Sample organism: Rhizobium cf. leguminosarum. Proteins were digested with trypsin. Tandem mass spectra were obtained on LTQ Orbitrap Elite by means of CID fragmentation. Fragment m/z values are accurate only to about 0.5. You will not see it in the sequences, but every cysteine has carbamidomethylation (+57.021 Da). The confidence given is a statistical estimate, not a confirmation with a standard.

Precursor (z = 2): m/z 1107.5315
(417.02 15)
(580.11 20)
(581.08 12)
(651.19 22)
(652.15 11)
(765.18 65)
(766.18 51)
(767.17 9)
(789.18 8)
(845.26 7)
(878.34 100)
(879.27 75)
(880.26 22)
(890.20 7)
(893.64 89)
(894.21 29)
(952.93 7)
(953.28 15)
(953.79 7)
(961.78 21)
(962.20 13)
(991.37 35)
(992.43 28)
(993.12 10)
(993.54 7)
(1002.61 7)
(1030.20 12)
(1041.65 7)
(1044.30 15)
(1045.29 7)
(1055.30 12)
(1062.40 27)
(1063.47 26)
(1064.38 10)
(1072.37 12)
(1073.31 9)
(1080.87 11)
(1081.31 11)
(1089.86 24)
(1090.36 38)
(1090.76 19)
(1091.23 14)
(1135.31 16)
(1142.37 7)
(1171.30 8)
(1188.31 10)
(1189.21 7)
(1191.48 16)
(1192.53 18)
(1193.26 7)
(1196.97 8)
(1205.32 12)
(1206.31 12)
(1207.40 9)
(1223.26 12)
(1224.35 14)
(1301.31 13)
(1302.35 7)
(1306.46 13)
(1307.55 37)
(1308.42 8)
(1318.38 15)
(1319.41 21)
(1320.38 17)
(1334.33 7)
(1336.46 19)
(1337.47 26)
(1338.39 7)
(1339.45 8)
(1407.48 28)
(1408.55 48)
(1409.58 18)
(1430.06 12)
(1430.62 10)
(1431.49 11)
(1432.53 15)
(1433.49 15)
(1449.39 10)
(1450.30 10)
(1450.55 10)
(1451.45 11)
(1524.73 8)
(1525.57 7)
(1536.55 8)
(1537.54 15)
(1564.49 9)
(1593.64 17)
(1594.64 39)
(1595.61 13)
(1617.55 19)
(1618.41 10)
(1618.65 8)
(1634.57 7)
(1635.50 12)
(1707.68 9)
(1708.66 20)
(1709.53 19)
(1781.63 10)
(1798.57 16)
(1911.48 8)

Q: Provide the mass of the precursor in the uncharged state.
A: The value is 2213.048 Da, the product of (m/z − 1.00728) and 2.

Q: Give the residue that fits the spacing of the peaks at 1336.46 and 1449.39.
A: The spacing comes out at 112.93. That corresponds to leucine or isoleucine (L/I), residue mass 113.08.

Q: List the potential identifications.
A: EYTLNGETDEAILNAYLER - very strong

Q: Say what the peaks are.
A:
ion	m/z
y3+	417.02
y4+	580.11
y5+	651.19
y5+ iso1	652.15
y6+	765.18
b7-H2O+	789.18
y15-H2O++	845.26
y7+	878.34
b8-H2O+	890.20
y8+	991.37
y8+ iso1	992.43
y9+	1062.40
b10-NH3+	1135.31
y10+	1191.48
b11-H2O+	1205.32
b11-NH3+	1206.31
b11-NH3+ iso1	1207.40
b11+	1223.26
y11+	1306.46
b12-H2O+	1318.38
b12-NH3+	1319.41
b12-NH3+ iso1	1320.38
b12+	1336.46
y12+	1407.48
b13-H2O+	1431.49
b13-NH3+	1432.53
b13-NH3+ iso1	1433.49
b13+	1449.39
b13+ iso1	1450.30
y13+	1536.55
y14+	1593.64
b15-NH3+	1617.55
b15-NH3+ iso1	1618.41
b15+	1634.57
y15+	1707.68

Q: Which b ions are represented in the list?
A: b11, b12, b13 and b15.

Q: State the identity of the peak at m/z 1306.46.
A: m/z 1306.46 = y11+; the last 11 residues (DEAILNAYLER), charge 1+.